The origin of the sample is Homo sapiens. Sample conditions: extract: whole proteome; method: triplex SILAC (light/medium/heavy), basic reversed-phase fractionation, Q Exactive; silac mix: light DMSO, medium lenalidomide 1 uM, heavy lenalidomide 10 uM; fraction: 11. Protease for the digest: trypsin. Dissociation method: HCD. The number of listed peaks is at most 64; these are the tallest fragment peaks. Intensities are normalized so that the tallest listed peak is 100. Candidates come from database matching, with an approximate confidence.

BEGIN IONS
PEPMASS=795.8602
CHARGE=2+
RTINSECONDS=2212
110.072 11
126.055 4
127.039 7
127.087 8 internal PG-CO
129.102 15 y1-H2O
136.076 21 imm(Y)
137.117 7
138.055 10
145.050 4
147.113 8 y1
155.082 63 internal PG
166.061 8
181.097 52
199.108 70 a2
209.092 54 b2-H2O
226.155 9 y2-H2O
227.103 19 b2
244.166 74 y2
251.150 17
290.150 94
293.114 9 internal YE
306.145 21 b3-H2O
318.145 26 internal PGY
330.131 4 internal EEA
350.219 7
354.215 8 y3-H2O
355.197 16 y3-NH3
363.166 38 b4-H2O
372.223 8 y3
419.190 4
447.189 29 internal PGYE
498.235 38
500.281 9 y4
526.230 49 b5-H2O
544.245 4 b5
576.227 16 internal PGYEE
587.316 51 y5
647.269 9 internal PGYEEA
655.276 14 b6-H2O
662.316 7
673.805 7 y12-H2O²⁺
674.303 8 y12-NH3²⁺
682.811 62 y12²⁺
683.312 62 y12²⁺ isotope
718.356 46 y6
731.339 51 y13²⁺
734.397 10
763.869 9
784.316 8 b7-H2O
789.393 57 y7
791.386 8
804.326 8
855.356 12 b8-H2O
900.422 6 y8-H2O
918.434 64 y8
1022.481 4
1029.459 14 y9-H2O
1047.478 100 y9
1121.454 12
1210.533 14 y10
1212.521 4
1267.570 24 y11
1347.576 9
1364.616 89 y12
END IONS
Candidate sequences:
1. EPPGYEEAMSQQPK (prob. 99%)
Backbone bonds with an ion: 13 of 13; Organism: Homo sapiens; Order not shown by the fragments: none